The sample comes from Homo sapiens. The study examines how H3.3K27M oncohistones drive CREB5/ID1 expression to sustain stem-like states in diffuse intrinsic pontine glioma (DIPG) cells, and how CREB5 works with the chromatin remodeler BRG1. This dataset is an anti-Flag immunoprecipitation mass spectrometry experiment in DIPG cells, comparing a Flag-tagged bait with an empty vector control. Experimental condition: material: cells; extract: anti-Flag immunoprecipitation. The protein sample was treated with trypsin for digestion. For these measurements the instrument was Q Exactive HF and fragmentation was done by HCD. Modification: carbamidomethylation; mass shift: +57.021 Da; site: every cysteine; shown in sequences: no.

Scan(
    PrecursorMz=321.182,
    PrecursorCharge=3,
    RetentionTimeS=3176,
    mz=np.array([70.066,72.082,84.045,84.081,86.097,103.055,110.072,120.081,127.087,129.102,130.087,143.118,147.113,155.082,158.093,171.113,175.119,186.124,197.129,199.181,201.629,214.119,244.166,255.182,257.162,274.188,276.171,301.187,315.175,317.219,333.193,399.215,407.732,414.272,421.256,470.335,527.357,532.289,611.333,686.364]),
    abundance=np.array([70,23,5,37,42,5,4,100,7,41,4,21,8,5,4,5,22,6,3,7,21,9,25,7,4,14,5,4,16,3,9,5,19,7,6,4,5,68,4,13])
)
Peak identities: 175.119 = y1 +R, 274.188 = y2 +V, 421.256 = y3 +F, 532.289 = y4 +E[Dehydrated], 315.175 = y5++ +P, 686.364 = y6 +G, 407.732 = y7++ +K, 276.171 = b2 +FK, 333.193 = b3 +G, 158.093 = y1-NH3, 257.162 = y2-NH3, 611.333 = y5-H2O, 127.087 = int GP-CO, 155.082 = int GP, 186.124 = int KG, 70.066 = imm(P), 72.082 = imm(V), 84.081 = imm(K-NH3), 120.081 = imm(F)
Proposed peptide: FKGPE[Dehydrated]FVR
Chance of being right: 0.90
PTMs: dehydration on E5
Elemental formula: C47H68N12O10
Theoretical neutral mass: 960.5181 Da
Bonds covered: 7 of 7
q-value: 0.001
From protein: Serrate RNA effector molecule homolog (SRRT, Q9BXP5)
Precursor neutral mass: 960.524 Da
Residues whose order the peaks leave open: none